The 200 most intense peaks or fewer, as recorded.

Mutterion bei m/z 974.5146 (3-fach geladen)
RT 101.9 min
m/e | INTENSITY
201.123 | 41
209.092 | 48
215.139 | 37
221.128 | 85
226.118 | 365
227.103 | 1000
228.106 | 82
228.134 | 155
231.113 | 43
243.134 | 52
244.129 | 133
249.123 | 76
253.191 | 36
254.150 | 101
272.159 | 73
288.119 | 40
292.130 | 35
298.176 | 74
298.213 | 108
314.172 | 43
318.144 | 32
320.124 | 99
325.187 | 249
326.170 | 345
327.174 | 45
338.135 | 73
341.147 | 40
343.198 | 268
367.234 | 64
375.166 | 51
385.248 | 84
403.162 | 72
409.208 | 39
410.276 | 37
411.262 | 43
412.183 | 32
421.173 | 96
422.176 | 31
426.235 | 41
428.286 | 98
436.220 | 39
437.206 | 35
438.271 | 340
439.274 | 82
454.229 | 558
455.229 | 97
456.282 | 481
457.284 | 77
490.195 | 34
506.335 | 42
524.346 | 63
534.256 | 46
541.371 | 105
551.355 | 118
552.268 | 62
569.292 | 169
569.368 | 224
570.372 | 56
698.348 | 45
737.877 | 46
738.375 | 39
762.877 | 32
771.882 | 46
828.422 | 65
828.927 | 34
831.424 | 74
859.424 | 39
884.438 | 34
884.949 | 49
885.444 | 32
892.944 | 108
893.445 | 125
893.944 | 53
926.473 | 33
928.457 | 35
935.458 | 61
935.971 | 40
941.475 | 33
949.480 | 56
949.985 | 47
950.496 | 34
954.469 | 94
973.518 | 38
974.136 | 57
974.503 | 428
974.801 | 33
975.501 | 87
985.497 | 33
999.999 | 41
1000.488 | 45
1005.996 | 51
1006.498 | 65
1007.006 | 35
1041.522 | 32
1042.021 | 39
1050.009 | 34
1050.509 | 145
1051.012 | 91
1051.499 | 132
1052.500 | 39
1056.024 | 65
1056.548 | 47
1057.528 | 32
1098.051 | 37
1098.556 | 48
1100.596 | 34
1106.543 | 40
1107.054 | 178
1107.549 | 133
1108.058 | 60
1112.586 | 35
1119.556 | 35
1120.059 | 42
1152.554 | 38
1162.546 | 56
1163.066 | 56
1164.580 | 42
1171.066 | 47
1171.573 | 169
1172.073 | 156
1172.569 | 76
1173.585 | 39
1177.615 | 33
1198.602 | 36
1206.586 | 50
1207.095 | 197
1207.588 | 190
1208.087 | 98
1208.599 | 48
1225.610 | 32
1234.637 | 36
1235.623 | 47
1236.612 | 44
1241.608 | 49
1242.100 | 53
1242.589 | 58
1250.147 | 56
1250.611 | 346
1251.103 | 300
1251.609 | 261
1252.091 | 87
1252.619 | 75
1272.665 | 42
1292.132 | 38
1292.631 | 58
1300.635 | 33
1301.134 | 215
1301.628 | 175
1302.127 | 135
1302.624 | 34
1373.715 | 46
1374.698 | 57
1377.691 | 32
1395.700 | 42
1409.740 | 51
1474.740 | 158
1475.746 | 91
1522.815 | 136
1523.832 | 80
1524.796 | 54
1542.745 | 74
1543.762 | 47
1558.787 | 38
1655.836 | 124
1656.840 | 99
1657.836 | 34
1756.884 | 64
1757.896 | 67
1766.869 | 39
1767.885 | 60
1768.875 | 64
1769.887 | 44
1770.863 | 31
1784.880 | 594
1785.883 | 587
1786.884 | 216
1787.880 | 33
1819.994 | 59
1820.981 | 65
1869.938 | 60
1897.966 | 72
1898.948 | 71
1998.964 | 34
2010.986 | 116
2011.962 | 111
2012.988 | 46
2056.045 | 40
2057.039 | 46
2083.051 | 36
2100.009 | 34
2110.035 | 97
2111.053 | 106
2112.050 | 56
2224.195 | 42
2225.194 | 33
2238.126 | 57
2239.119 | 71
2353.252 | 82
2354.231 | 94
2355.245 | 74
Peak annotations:
227.103  y2-NH3+
454.229  y4-H2O+
456.282  b5+
226.118  y2-H2O+
326.170  y3-NH3+
438.271  b5-H2O+
343.198  y3+
325.187  y3-H2O+
569.368  b6+
569.292  y5+
228.134  internal-VQ
1522.815  b15+
244.129  y2+
551.355  b6-H2O+
298.213  b3+
2111.053  y20-NH3+ isotope
541.371  a6+
254.150  internal-LSA-H2O
428.286  a5+
455.229  y4-H2O+ isotope
2110.035  y20-NH3+
385.248  b4+
439.274  b5-H2O+ isotope
228.106  y2-NH3+ isotope
2353.252  b23+
457.284  b5+ isotope
298.176  internal-PTV
272.159  internal-LSA
2239.119  y21-H2O+ isotope
367.234  b4-H2O+
552.268  y5-NH3+
1819.994  b18+
2238.126  y21-H2O+
2112.050  y20-NH3+ 2nd isotope
570.372  b6+ isotope
243.134  internal-LE
1409.740  b14+
1235.623  b13-H2O+
327.174  y3-NH3+ isotope
411.262  internal-LPTV
1120.059  y21-H2O++ isotope
2224.195  b22+
201.123  internal-LS
341.147  internal-PEN
215.139  internal-LE-CO
1119.556  y21-H2O++
292.130  internal-GSF
2225.194  b22+ isotope
412.183  internal-PENA
Candidate: ALLSALPENATGDRLPTVGSFLEPEVQP
Confidence: 90%
PTMs: none | Elemental formula: C130H209N33O43 | Theoretical neutral mass: 2920.5182 Da | Precursor mass error: +1.3 ppm | Backbone bonds with an ion: 11 of 27 | Source protein: ABC transporter related protein (Pden_1668, A1B2M1) | Organism: Paracoccus denitrificans | Precursor neutral mass: 2920.522 Da
Looks chimeric with: DGLGMPAAAIGETFAAWNR, charge 2, m/z 974.47; its peaks: b11+ 954.469, y9+ 1051.499, y10+ 1164.580, y13+ 1377.691, y14+ 1474.740

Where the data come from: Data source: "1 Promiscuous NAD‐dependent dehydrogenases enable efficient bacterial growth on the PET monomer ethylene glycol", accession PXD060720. Sample origin: Paracoccus denitrificans SD1. Conditions of this sample: material: cells. Digestion of the proteins employed trypsin. The fragmentation method was HCD, and the measurements were made on Orbitrap Exploris 480.